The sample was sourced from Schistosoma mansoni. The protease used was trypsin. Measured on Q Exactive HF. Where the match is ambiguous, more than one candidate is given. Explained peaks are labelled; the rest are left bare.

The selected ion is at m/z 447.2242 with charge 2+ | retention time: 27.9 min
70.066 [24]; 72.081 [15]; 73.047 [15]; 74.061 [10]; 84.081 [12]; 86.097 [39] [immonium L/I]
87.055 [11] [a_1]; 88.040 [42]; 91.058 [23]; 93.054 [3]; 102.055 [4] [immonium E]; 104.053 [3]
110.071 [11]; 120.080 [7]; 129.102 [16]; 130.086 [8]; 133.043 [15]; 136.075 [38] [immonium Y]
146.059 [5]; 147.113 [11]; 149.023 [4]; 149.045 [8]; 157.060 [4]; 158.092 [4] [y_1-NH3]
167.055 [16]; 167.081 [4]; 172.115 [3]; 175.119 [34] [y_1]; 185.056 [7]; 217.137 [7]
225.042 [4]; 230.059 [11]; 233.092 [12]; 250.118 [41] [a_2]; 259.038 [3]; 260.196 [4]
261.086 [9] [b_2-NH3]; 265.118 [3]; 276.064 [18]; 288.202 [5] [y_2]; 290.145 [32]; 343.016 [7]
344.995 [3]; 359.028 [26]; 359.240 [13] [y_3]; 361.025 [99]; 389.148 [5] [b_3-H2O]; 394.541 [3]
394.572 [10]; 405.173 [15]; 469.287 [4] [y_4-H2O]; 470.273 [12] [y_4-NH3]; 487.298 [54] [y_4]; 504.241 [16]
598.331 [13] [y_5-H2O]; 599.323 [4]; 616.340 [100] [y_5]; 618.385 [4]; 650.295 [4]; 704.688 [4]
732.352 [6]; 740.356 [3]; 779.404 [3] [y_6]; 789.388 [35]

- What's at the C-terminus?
  Arginine, R.

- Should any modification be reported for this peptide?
  No reportable modification.

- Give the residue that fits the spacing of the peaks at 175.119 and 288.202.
  The two peaks differ by 113.083; this matches leucine or isoleucine (L/I), residue mass 113.084.

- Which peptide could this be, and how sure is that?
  {"NYEQALR": "good, 90%"}

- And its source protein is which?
  vesicle-fusing ATPase (G4VPD0), residues 21 to 27.

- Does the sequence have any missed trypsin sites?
  None.